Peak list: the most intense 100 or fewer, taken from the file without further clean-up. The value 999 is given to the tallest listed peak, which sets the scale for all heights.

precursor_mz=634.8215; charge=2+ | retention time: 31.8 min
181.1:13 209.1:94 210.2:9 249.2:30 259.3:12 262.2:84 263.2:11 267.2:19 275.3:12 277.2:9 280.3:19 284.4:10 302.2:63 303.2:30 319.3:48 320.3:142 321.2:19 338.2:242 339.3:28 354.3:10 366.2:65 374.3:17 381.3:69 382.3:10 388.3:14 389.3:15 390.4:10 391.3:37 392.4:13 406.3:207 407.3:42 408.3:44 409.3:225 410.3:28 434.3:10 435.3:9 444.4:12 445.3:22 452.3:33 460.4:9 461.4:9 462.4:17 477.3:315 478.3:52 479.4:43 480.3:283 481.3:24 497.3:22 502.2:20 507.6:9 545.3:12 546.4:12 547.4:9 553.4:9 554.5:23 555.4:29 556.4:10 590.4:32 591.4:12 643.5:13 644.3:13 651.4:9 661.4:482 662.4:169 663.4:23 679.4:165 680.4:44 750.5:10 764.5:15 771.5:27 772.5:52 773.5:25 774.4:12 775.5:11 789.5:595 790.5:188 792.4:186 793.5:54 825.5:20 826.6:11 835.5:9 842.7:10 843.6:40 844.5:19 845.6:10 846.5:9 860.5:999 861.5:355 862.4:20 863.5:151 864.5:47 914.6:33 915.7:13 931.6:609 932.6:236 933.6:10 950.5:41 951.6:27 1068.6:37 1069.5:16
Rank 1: AEHAAQALASGSR, very strong
Chemical formula: C51H85N19O19
Theoretical neutral mass: 1267.6269 Da
Error: +1.2 ppm
Explained intensity: 81%
Bond coverage: 10 of 12
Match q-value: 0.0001
Measured neutral mass: 1267.628 Da
Residues the ladder does not order: A1-E2, S12-R13
Ions assigned: 262.2 is y2, 319.3 is y3, 406.3 is y4, 477.3 is y5, 661.4 is y7, 789.5 is y8, 860.5 is y9, 931.6 is y10, 1068.6 is y11, 338.2 is b3, 409.3 is b4, 480.3 is b5, 679.4 is b7, 792.4 is b8, 863.5 is b9, 950.5 is b10, 302.2 is y3-NH3, 771.5 is y8-H2O, 772.5 is y8-NH3, 843.6 is y9-NH3, 914.6 is y10-NH3, 320.3 is b3-H2O, 391.3 is b4-H2O, 381.3 is a4, 452.3 is a5, 392.4 is b4-H2O M+1, 407.3 is y4 M+1, 410.3 is b4 M+1, 478.3 is y5 M+1, 481.3 is b5 M+1, 680.4 is b7 M+1, 773.5 is y8-NH3 M+1, 790.5 is y8 M+1, 793.5 is b8 M+1, 844.5 is y9-NH3 M+1, 861.5 is y9 M+1, 864.5 is b9 M+1, 915.7 is y10-NH3 M+1, 951.6 is b10 M+1, 1069.5 is y11 M+1

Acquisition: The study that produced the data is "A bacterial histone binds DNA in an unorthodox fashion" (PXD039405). Protease for the digest: trypsin. These are CID spectra. MS2 resolution: low (0.5 m/z tolerance).